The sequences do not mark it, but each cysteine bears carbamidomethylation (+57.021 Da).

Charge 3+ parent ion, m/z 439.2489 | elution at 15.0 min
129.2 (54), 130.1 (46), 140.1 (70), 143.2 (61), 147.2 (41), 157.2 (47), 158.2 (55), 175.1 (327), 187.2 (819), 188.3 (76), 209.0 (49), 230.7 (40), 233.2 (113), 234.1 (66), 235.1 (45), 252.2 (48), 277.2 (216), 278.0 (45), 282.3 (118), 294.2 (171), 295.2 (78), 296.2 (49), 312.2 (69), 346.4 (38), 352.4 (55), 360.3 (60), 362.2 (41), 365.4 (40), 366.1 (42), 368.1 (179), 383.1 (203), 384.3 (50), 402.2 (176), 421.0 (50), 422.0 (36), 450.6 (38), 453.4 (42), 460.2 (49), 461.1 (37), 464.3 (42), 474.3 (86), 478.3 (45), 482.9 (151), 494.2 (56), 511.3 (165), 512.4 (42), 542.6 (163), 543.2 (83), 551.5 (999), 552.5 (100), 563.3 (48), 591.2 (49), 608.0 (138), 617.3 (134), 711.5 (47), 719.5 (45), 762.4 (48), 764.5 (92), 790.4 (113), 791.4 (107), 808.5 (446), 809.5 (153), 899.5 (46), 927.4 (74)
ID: TLHRPSIQAHR
Posterior probability: 99%
Modifications: none
Chemical formula: C56H94N22O15
Mass error: -1.5 ppm
Matched intensity: 60%
Cleavages seen: 9 of 10
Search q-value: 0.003
Source protein: DNA-directed RNA polymerase I subunit RPA1 (POLR1A, O95602)
Protein positions: 555-565
Matched peaks: y9^2+ 551.5, a2 187.2, y7 808.5, y1 175.1, y3 383.1, y9^3+ 368.1, y2-H2O or b5-H2O^2+ 294.2, y4 511.3, y9-H2O^2+ 542.6, y7 iso1 809.5, y8^2+ 482.9, y10^2+ 608.0, y7-H2O 790.4, y8-NH3^2+ or y8-H2O^2+ 474.3, y2 312.2, y3 iso1 384.3, y6 711.5, y3-NH3 366.1, y4 iso1 512.4

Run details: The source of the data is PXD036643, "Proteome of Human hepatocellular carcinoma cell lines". The sample was obtained from Homo sapiens. Recorded for this sample: run type: fraction series; strain: HCCLM3; material: cultured cells; health: hepatocellular carcinoma; medium: DMEM with 10% fetal bovine serum; extract: whole-cell lysate tryptic peptides, high-pH reversed-phase fractionated; fraction: 5. Protease: trypsin. The instrument was Q Exactive HF, and the fragmentation method was HCD. Fragment masses are of low resolution, good to about 0.5 m/z.